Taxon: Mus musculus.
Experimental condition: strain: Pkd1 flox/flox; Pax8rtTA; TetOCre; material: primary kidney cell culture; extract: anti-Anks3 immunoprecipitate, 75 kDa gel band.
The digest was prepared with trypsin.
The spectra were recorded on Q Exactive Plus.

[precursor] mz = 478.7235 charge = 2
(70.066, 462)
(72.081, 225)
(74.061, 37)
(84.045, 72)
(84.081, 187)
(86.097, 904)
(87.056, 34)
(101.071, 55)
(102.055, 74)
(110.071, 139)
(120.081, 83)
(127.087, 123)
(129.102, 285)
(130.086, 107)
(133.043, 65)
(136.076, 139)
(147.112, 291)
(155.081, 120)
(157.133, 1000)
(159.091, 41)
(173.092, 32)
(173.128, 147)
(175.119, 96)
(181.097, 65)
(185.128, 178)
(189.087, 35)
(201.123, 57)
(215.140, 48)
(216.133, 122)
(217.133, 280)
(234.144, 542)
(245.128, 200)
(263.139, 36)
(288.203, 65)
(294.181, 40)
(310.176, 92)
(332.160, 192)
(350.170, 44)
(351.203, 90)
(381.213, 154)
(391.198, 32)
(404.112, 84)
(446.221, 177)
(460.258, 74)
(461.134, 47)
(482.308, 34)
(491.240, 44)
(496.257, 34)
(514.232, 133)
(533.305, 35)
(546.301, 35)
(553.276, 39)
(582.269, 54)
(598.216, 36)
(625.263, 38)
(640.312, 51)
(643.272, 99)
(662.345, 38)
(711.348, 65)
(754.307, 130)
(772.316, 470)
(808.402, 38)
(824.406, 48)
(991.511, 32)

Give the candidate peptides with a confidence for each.
  AIEEM(+31.99)GFK - 0.90

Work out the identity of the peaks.
  147.112 y1
  294.181 y2
  351.203 y3
  514.232 y4
  643.272 y5
  772.316 y6
  185.128 b2
  129.102 y1-H2O
  130.086 y1-NH3
  625.263 y5-H2O
  754.307 y6-H2O
  157.133 a2
  84.045 imm E-H2O
  84.081 imm K-NH3
  86.097 imm L/I
  102.055 imm E
  120.081 imm F